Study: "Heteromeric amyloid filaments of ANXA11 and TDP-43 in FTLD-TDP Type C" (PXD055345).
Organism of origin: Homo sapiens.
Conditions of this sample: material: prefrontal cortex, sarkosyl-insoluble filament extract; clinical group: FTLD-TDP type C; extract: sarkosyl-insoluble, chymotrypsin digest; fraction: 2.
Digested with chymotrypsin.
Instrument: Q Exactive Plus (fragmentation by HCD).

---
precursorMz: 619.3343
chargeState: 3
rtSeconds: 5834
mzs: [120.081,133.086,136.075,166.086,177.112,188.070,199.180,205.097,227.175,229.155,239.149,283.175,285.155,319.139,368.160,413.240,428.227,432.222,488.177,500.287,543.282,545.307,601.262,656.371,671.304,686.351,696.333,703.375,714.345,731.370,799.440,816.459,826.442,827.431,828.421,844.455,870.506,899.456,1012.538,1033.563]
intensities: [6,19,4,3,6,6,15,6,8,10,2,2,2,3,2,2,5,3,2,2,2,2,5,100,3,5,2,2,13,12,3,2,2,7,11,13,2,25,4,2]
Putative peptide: ILGEFGNLIAGDPRSSPL
P(correct): 90%
Mods: none; Molecular formula: C83H134N22O26; Precursor mass error: -1.6 ppm; Bond coverage: 8 of 17; Species: Homo sapiens; Precursor neutral mass: 1854.981 Da
Peak annotations:
229.155  y2
656.371  y6
828.421  y8
899.456  y9
1012.538  y10
227.175  b2
413.240  b4
731.370  b7
844.455  b8
714.345  b7-NH3
826.442  b8-H2O
827.431  b8-NH3
199.180  a2
703.375  a7
816.459  a8
205.097  int FG
285.155  int GNL
319.139  int FGN
428.227  int PRSS
432.222  int FGNL
120.081  imm F